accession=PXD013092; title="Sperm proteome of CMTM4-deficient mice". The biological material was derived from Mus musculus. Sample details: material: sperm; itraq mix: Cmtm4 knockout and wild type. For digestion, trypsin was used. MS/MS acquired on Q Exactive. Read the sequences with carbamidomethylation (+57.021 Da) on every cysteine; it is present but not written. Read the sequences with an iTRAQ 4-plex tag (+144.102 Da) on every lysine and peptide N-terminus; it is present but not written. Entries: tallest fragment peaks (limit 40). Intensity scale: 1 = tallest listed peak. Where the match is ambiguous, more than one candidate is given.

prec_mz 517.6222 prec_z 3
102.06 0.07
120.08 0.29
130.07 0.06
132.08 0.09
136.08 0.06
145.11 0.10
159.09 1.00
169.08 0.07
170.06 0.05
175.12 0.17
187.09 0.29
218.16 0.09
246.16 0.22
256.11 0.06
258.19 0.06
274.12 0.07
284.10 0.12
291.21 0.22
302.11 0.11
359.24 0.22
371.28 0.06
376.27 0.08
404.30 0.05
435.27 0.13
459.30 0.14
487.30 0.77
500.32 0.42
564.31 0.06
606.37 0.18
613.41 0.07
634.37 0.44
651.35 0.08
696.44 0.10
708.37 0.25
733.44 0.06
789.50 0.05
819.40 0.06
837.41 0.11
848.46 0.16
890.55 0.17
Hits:
#1 LLEITEGSEFLR 0.99
Matched intensity: 30%
From protein: Iron-sulfur cluster assembly 2 homolog, mitochondrial (Isca2, Q9DCB8)
Peak labels: 102.06 (immonium E) | 120.08 (immonium F) | 145.11 (tag ion) | 175.12 (y1) | 258.19 (b1) | 371.28 (b2) | 435.27 (y3) | 500.32 (b3) | 564.31 (y4) | 613.41 (b4) | 651.35 (y5) | 696.44 (b5-H2O) | 708.37 (y6) | 819.40 (y7-H2O) | 837.41 (y7)